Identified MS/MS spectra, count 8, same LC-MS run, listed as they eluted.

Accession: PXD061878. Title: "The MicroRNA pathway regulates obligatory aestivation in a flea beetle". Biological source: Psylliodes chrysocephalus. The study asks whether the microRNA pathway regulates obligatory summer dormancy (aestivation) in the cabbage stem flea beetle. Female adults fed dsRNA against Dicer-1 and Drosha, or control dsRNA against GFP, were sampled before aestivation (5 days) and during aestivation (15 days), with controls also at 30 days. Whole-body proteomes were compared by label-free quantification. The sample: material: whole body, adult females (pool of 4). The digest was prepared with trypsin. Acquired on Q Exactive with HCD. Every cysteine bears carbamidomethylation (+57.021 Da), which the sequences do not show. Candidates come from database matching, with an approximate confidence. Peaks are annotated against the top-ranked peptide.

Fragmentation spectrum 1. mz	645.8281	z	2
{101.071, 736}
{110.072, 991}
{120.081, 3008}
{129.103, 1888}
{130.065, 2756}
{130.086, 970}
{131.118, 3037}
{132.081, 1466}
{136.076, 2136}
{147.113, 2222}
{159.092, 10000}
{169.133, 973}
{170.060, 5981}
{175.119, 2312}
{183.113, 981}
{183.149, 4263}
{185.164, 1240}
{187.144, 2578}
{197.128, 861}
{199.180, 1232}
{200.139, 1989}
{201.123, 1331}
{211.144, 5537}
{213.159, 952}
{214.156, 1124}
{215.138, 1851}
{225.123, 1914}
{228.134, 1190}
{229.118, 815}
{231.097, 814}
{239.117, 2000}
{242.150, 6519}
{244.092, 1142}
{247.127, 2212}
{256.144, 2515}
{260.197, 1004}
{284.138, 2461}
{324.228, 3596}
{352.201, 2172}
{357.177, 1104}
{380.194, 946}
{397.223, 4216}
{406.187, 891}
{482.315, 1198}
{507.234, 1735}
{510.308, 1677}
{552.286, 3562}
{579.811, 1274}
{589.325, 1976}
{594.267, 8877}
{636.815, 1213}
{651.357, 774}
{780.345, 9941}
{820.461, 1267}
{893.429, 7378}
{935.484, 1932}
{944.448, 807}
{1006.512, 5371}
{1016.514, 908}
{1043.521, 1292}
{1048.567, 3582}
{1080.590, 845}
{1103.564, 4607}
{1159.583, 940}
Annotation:
* 159.092 = imm W
* 175.119 = y1
* 183.149 = PL-CO internal
* 211.144 = PL internal
* 256.144 = a2
* 284.138 = b2
* 324.228 = PLL internal
* 397.223 = b3
* 406.187 = y3
* 482.315 = a4
* 507.234 = y4
* 510.308 = b4
* 552.286 = y9²⁺
* 594.267 = y5
* 636.815 = precursor-NH3²⁺
* 780.345 = y6
* 893.429 = y7
* 1006.512 = y8
* 1103.564 = y9
ID: WPLLWSTACR isolated at M+1
Confidence in the match: 99%
Modifications: only the fixed ones
Molecular formula: C60H88N16O14S
Intensity explained: 51%
Backbone bonds with an ion: 8 of 9
Order taken from the database: A8-C9

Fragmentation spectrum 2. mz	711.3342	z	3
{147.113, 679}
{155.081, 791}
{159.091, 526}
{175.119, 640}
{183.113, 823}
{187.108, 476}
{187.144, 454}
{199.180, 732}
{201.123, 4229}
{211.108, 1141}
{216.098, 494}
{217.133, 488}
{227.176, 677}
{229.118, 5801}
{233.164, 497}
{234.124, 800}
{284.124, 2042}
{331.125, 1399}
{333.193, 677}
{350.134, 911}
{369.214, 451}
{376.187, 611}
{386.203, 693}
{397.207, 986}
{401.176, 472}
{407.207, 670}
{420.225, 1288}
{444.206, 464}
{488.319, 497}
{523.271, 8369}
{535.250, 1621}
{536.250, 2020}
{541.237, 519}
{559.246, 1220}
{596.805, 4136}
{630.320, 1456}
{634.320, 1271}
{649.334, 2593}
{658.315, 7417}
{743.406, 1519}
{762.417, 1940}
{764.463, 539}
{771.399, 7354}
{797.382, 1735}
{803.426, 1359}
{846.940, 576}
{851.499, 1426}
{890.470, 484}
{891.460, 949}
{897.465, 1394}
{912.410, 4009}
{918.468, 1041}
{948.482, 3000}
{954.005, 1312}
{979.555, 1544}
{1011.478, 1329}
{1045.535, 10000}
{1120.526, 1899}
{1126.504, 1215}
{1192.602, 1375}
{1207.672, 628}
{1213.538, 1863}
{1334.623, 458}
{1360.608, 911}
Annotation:
* 147.113 = y1
* 159.091 = imm W
* 333.193 = y2
* 350.134 = FSD internal
* 386.203 = b7²⁺
* 401.176 = b3
* 420.225 = y3
* 535.250 = y4
* 536.250 = y4 M+1
* 541.237 = b5-H2O
* 559.246 = b5
* 630.320 = a6
* 634.320 = y5
* 658.315 = b6
* 743.406 = a7
* 771.399 = b7
* 797.382 = y6
* 890.470 = a8
* 912.410 = y7
* 918.468 = b8
* 1011.478 = y8
* 1120.526 = b10
* 1126.504 = y9
* 1213.538 = y10
* 1334.623 = b12
* 1360.608 = y11
ID: REDGTVIFSDVDYVDSWK isolated at M+1
Confidence in the match: 90%
Modifications: none
Molecular formula: C95H139N23O33
Intensity explained: 40%
Backbone bonds with an ion: 14 of 17
Order taken from the database: R1-D3, G4-T5

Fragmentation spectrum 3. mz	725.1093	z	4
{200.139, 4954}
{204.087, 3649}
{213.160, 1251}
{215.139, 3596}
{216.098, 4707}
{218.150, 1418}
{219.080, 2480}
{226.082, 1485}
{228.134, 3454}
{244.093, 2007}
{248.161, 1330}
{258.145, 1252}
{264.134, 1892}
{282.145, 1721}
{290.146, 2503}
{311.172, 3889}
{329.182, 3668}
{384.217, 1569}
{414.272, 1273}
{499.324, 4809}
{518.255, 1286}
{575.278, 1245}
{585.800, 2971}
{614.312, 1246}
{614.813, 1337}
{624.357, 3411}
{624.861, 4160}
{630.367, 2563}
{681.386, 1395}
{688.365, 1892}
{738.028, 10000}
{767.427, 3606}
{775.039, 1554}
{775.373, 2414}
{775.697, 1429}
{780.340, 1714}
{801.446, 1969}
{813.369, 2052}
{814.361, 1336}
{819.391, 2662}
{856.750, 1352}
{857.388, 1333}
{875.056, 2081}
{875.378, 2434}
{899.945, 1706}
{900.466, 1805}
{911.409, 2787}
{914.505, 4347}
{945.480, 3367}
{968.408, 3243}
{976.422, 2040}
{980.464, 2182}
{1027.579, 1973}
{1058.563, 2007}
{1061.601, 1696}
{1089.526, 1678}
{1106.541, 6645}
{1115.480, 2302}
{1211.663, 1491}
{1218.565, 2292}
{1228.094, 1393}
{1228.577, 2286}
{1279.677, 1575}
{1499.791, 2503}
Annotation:
* 200.139 = y2-H2O
* 215.139 = b2
* 218.150 = y2
* 311.172 = b3-H2O
* 329.182 = b3
* 384.217 = y7²⁺
* 499.324 = y5
* 630.367 = y6
* 738.028 = y20³⁺
* 767.427 = y7
* 856.750 = y23³⁺
* 899.945 = y16²⁺
* 914.505 = y8
* 1027.579 = y9
* 1106.541 = y20²⁺
* 1218.565 = b11-NH3
* 1228.094 = y22²⁺
ID: ITNINEPGVCHADDLGYLFHMPLAAK isolated at M+1
Confidence in the match: 85%
Not ruled out: another sequence or form (15%)
Modifications: only the fixed ones
Molecular formula: C129H198N34O38S2
Intensity explained: 37%
Backbone bonds with an ion: 11 of 25
Order taken from the database: I1-T2, N5-E6, P7-C10, H11-Y17, P22-A24, A25-K26

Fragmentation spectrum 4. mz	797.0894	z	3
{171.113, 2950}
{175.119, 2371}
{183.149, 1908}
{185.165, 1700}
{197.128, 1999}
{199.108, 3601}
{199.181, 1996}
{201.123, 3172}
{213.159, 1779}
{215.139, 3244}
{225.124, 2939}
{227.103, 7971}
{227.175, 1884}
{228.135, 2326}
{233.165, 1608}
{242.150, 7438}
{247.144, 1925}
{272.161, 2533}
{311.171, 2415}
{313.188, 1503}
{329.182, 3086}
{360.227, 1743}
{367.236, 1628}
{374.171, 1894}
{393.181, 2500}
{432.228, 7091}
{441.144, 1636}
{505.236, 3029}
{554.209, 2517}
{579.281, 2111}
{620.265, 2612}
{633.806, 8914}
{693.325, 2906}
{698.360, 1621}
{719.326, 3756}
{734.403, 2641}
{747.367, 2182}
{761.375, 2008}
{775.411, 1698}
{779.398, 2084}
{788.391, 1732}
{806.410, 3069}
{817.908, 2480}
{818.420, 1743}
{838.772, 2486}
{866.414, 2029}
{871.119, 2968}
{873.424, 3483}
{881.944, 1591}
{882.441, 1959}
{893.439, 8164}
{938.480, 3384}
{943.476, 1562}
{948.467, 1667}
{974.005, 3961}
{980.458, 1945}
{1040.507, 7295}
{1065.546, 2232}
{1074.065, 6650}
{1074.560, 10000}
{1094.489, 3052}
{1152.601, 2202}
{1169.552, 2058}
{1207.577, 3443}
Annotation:
* 175.119 = y1
* 225.124 = b2-NH3
* 242.150 = b2
* 272.161 = SLA internal
* 311.171 = b3-H2O
* 313.188 = ALQ internal
* 329.182 = b3
* 505.236 = y4
* 620.265 = y5
* 719.326 = y6
* 761.375 = y13²⁺
* 817.908 = y14²⁺
* 866.414 = y7
* 873.424 = y15-NH3²⁺
* 881.944 = y15²⁺
* 882.441 = y15²⁺ M+1
* 938.480 = y16²⁺
* 974.005 = y17²⁺
* 980.458 = y8
* 1065.546 = y19-NH3²⁺
* 1074.065 = y19²⁺
* 1074.560 = y19²⁺ M+1
* 1094.489 = y9
* 1207.577 = y10
ID: LQSLALQLADKINNFVDSNER isolated at M+1
Confidence in the match: 99%
Modifications: none
Molecular formula: C103H170N30O35
Intensity explained: 41%
Backbone bonds with an ion: 15 of 20
Order taken from the database: L1-Q2, A9-K11, S18-E20

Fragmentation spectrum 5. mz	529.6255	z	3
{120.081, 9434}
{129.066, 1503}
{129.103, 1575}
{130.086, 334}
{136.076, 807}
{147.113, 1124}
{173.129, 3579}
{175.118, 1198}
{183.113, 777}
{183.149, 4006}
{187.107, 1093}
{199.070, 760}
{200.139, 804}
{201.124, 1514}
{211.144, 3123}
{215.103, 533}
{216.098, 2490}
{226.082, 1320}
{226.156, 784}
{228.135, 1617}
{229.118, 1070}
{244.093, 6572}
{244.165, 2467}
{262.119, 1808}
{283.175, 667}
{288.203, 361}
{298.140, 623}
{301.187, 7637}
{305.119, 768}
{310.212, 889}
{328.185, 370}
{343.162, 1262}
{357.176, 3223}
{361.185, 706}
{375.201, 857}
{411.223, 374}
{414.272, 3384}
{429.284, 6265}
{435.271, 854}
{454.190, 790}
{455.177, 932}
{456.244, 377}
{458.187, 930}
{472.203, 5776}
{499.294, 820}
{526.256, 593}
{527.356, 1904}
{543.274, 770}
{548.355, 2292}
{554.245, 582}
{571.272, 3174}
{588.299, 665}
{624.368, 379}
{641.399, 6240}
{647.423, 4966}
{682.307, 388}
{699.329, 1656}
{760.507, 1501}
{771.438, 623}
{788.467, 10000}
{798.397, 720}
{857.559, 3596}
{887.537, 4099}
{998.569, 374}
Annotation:
* 120.081 = imm F
* 129.103 = y1-H2O
* 130.086 = y1-NH3
* 147.113 = y1
* 187.107 = DV-CO internal
* 200.139 = VQ-CO internal
* 201.124 = ID-CO internal
* 215.103 = DV internal
* 216.098 = a2
* 226.082 = b2-H2O
* 226.156 = y2-H2O
* 228.135 = VQ internal
* 229.118 = ID internal
* 244.093 = b2
* 244.165 = y2
* 262.119 = FN internal
* 283.175 = y3-H2O
* 301.187 = y3
* 328.185 = IDV internal
* 343.162 = DVQ internal
* 357.176 = b3
* 361.185 = VFN internal
* 375.201 = QVF internal
* 414.272 = y4
* 454.190 = b4-H2O
* 455.177 = b4-NH3
* 456.244 = IDVQ internal
* 472.203 = b4
* 527.356 = y5
* 543.274 = a5
* 554.245 = b5-NH3
* 571.272 = b5
* 624.368 = y6-NH3
* 641.399 = y6
* 682.307 = b6-NH3
* 699.329 = b6
* 771.438 = y7-NH3
* 788.467 = y7
* 798.397 = b7
* 887.537 = y8
* 998.569 = y9-NH3
ID: NEIDVQVFNLLGPK isolated at M+1
Confidence in the match: 99%
Modifications: none
Molecular formula: C72H116N18O22
Intensity explained: 69%
Backbone bonds with an ion: 12 of 13
Order taken from the database: N1-E2

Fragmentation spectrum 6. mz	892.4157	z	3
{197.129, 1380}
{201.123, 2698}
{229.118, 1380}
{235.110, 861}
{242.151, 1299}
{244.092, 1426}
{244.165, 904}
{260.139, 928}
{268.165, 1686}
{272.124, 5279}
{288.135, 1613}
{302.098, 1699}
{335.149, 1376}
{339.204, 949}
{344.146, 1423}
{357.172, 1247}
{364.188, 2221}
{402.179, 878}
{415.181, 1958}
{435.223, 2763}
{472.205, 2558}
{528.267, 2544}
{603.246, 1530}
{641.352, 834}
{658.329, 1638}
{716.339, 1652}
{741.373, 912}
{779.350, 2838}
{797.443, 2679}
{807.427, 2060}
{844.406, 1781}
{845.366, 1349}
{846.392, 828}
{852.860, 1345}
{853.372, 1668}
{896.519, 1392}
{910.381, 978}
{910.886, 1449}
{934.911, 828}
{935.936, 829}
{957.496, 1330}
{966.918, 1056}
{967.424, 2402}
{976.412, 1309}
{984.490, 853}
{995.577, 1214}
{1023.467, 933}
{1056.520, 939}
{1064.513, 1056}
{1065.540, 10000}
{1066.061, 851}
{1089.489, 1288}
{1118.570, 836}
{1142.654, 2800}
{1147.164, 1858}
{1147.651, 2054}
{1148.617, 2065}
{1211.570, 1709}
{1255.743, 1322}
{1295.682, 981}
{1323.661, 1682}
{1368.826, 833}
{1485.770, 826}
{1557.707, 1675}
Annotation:
* 272.124 = b3
* 335.149 = y2
* 344.146 = DLD internal
* 472.205 = y3
* 603.246 = y4
* 716.339 = y5
* 741.373 = b7
* 779.350 = y12²⁺
* 845.366 = y6
* 852.860 = y13²⁺
* 910.381 = y14²⁺
* 910.886 = y14²⁺ M+1
* 966.918 = y15²⁺
* 967.424 = y15²⁺ M+1
* 976.412 = y7
* 1023.467 = y16²⁺
* 1089.489 = y8
* 1557.707 = y12
ID: GVDLDQLLDM[+15.9949]PNEQLMELMHCR isolated at M+2
Confidence in the match: 99%
Modifications: oxidation on M10
Molecular formula: C110H181N31O38S4
Intensity explained: 29%
Backbone bonds with an ion: 13 of 21
Order taken from the database: G1-D3, L4-Q6, P11-Q14, C21-R22

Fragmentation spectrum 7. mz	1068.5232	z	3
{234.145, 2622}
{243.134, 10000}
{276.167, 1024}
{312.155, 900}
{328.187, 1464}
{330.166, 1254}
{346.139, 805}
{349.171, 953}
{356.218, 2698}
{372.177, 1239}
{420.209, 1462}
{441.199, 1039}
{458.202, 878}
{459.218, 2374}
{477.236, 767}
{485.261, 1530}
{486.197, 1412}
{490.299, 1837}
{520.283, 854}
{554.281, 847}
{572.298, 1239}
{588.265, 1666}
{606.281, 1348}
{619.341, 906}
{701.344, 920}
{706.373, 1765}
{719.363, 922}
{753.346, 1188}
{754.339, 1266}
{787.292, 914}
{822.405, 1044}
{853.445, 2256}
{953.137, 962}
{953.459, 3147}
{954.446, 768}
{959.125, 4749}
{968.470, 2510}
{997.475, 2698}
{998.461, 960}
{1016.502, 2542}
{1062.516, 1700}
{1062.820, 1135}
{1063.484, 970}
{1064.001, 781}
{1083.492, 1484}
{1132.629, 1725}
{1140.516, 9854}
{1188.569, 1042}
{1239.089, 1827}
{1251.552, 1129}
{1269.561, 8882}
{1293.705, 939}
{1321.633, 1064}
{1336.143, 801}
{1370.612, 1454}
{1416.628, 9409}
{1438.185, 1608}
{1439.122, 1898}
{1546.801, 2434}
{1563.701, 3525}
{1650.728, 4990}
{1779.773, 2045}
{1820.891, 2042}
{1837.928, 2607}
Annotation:
* 234.145 = y2
* 312.155 = VDP internal
* 328.187 = b3
* 349.171 = y3
* 420.209 = y4
* 754.339 = y14²⁺
* 822.405 = y8
* 959.125 = y26³⁺
* 997.475 = y27³⁺
* 1062.516 = precursor-NH3³⁺
* 1063.484 = y19²⁺
* 1188.569 = y21²⁺
* 1239.089 = y22²⁺
* 1251.552 = y12-H2O
* 1269.561 = y12
* 1370.612 = y13
* 1438.185 = y26²⁺
ID: LVDPSTITHLFQLTEHTGCVMTGMIADSK isolated at M+1
Confidence in the match: 90%
Modifications: only the fixed ones
Molecular formula: C138H224N36O45S3
Intensity explained: 26%
Backbone bonds with an ion: 12 of 28
Order taken from the database: L1-V2, P4-I7, H9-L10, F11-E15, G18-M21, T22-I25, S28-K29

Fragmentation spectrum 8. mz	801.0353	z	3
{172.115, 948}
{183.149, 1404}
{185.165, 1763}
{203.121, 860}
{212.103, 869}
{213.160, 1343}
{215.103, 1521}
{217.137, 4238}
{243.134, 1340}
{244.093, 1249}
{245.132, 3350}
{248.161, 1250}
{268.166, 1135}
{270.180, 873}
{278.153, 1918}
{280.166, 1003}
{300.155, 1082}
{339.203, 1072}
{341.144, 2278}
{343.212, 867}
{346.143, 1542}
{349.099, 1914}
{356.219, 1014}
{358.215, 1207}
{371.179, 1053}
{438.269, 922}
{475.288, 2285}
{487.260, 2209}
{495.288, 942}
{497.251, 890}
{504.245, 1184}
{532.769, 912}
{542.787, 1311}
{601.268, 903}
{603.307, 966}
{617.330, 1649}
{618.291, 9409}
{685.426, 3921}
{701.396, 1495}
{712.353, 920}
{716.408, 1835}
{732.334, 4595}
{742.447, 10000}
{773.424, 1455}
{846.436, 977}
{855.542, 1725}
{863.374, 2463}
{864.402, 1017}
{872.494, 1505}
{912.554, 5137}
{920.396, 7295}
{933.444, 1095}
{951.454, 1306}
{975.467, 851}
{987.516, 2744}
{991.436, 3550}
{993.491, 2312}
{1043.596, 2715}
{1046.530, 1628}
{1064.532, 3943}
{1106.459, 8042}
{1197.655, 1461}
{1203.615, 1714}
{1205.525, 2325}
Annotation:
* 212.103 = NP internal
* 215.103 = VD internal
* 217.137 = a2
* 243.134 = LE internal
* 244.093 = NE internal
* 245.132 = b2
* 278.153 = y2
* 341.144 = PNE internal
* 346.143 = MVD internal
* 356.219 = LLE internal
* 358.215 = b3
* 487.260 = b4
* 601.268 = y5-NH3
* 618.291 = y5
* 701.396 = b6
* 732.334 = y6
* 846.436 = b7-H2O
* 863.374 = y7
* 920.396 = y8
* 991.436 = y9
* 993.491 = b8
* 1046.530 = b9-H2O
* 1064.532 = b9
* 1106.459 = y10
* 1205.525 = y11
ID: MLLELTYEAMVDAGMNPNEMK isolated at M+1
Confidence in the match: 99%
Modifications: none
Molecular formula: C102H166N24O34S4
Intensity explained: 52%
Backbone bonds with an ion: 14 of 20
Order taken from the database: M1-L2, L5-T6, Y7-E8, P17-E19, M20-K21